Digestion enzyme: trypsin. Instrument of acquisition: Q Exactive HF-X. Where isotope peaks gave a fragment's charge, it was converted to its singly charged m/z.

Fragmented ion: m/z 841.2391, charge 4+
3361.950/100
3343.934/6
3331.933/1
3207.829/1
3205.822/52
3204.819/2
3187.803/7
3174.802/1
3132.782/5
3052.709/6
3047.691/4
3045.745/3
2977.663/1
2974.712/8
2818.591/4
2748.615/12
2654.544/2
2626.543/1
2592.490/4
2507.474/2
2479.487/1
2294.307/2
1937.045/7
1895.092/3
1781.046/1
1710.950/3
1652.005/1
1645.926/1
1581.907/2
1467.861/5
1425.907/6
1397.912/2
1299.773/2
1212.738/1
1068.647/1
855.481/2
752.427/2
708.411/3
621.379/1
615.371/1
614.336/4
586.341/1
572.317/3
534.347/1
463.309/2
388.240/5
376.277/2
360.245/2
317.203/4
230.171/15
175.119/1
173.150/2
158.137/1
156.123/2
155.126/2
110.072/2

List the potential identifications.
[TMT6plex]-SAPEPK[TMT6plex]K[TMT6plex]PEENPASK[TMT6plex]FSSASK[TMT6plex] (confident, 99%)

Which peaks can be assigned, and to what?
230.17 intact tag, 317.20 b1, 360.25 a2, 376.28 y1, 388.24 b2, 463.31 y2, 534.35 y3, 586.34 a4, 614.34 b4, 621.38 y4, 708.41 y5, 855.48 y6, 1068.65 b6, 1212.74 y7, 1299.77 y8, 1397.91 a7, 1425.91 b7, 1467.86 y10, 1581.91 y11, 1652.01 b9, 1710.95 y12, 1781.05 b10, 1895.09 b11, 1937.05 y14, 2294.31 y15, 2479.49 a15, 2507.47 b15, 2626.54 a16, 2654.54 b16, 2748.62 y17, 2974.71 y19, 3045.75 y20, 3361.95 precursor